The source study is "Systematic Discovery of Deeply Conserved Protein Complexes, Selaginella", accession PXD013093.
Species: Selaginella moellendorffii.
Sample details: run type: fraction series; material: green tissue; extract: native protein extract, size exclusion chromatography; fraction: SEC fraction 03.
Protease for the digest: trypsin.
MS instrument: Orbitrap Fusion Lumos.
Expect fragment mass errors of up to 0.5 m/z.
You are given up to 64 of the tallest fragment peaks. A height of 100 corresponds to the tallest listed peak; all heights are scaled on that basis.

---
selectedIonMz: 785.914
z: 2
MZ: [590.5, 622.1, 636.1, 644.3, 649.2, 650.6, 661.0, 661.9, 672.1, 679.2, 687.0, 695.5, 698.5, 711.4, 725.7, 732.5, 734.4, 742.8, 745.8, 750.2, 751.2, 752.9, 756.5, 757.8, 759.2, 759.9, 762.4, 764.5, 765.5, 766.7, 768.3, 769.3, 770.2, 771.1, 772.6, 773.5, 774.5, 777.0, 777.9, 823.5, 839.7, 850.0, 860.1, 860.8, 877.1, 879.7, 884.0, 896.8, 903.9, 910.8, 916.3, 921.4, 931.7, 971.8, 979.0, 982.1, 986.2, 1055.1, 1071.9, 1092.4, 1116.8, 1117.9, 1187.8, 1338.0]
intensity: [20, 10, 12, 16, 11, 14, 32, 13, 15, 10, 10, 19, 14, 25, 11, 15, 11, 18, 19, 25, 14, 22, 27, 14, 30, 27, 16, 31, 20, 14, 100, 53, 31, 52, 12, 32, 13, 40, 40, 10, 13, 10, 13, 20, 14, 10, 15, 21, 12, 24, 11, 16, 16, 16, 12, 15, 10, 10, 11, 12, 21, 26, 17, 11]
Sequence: AAVAAANAAQAAADSVAK 90%
PTMs: none | Theoretical neutral mass: 1569.8111 Da | Backbone bonds with an ion: 7 of 17 | Precursor neutral mass: 1569.813 Da | Order taken from the database: A1-A5, N7-A8, A13-K18
Explained peaks:
mz,ion
590.5,y6
711.4,b9
732.5,y8
777.0,precursor-H2O++
777.9,precursor-NH3++
839.7,b10
860.8,y9
910.8,b11
931.7,y10
1116.8,y12
1187.8,y13